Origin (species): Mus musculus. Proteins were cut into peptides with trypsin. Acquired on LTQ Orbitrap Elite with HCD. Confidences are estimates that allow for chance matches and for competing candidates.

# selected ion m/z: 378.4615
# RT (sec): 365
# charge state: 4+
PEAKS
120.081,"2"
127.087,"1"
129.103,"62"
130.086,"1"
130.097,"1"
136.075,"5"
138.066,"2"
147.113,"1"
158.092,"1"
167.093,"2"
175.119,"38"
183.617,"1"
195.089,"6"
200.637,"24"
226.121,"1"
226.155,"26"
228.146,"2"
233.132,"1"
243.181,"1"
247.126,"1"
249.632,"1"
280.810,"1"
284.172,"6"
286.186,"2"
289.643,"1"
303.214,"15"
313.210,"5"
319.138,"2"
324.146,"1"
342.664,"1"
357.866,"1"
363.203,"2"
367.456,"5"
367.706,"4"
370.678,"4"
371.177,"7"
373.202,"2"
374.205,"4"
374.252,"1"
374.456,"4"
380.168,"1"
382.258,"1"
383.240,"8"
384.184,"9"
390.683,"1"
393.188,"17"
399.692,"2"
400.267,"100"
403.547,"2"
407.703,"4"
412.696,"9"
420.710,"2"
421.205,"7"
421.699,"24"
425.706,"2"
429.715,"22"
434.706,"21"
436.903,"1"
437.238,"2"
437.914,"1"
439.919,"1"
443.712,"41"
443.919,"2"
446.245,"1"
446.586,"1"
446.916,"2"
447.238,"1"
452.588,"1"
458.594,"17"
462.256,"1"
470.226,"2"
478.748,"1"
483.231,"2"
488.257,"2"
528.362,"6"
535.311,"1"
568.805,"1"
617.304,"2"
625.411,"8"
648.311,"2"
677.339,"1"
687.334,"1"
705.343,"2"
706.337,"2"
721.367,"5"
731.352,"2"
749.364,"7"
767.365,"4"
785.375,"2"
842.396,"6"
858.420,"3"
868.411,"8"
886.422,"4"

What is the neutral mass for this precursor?
From (m/z − 1.00728) × 4 we get 1509.817 Da.

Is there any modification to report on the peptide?
No, none.

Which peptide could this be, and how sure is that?
1. HGFREGTTPKPKR, 99%

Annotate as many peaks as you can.
120.081 imm. F
158.092 y1-NH3
167.093 a2
175.119 y1
195.089 b2
200.637 y3(2+)
226.155 internal PK
249.632 b4(2+)
286.186 y2-NH3
303.214 y2
313.210 y5(2+)
324.146 b3-H2O
342.664 b6(2+)
374.205 precursor-NH3(4+)
374.456 precursor-NH3(4+) M+1
382.258 y3-H2O
383.240 y3-NH3
384.184 b7-H2O(2+)
393.188 b7(2+)
400.267 y3
403.547 b11(3+)
434.706 b8-H2O(2+)
443.712 b8(2+)
446.245 b12(3+)
458.594 y12(3+)
483.231 b9-H2O(2+)
528.362 y4
625.411 y5
767.365 b7-H2O
785.375 b7
858.420 a8
868.411 b8-H2O
886.422 b8

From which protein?
Large ribosomal subunit protein eL37 (Rpl37, Q9D823), residues 76 to 88.

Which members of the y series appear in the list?
y1, y2, y3, y4, y5 and y12.

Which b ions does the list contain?
b2, b4, b6, b7, b8, b11 and b12.